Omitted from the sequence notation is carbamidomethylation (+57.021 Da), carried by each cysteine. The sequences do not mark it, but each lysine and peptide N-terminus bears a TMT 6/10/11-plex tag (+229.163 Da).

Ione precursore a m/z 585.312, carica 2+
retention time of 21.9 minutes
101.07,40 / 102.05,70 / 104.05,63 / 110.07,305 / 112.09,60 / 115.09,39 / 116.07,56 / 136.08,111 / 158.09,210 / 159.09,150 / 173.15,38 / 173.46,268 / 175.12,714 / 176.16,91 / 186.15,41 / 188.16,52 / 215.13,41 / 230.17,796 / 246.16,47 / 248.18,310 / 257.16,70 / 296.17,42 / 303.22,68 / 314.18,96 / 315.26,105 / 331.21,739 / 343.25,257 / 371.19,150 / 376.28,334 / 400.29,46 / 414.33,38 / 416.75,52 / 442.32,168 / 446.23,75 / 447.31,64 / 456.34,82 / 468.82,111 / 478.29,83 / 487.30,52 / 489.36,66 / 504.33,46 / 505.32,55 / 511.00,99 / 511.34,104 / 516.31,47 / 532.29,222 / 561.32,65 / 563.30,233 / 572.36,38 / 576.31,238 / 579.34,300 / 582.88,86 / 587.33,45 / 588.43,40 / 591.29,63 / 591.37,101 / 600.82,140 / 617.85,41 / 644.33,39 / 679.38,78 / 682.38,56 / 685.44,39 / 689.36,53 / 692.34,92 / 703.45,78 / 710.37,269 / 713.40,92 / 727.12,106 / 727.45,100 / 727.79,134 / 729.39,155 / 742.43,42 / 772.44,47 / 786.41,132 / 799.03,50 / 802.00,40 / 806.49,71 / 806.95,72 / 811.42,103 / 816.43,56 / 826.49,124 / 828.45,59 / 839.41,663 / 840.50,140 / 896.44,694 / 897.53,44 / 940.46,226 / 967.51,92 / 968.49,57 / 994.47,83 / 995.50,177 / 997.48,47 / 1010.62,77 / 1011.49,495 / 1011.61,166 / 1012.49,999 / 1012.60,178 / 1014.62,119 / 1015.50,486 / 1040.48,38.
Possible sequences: {"TFTMEGVR": 0.99}
Mods: only the fixed ones
Formula: C48[13C]4H85N12[15N]O15S
Bond coverage: 6 of 7
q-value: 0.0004
Organism: Homo sapiens
Annotation:
- y(1), 175.12
- y(3), 331.21
- y(5), 591.29
- y(6), 692.34
- b(2), 478.29
- b(3), 579.34
- b(4), 710.37
- b(5), 839.41
- b(6), 896.44
- b(7), 995.50
- y(1)-NH3, 158.09
- y(2)-NH3, 257.16
- y(3)-NH3, 314.18
- b(3)-H2O, 561.32
- a(1), 303.22
- a(4), 682.38
- a(5), 811.42
- a(7), 967.51
- p-H2O++, 576.31
- imm E, 102.05
- imm M, 104.05
- imm R-NH3, 112.09
- cleaved tag, 230.17

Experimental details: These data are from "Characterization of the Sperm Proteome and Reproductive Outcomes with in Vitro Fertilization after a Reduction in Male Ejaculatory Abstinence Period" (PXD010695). The biological material was derived from Homo sapiens. Sample conditions: material: sperm from semen; clinical group: normal. The digest was prepared with trypsin. MS instrument: Orbitrap Fusion | fragmentation: HCD.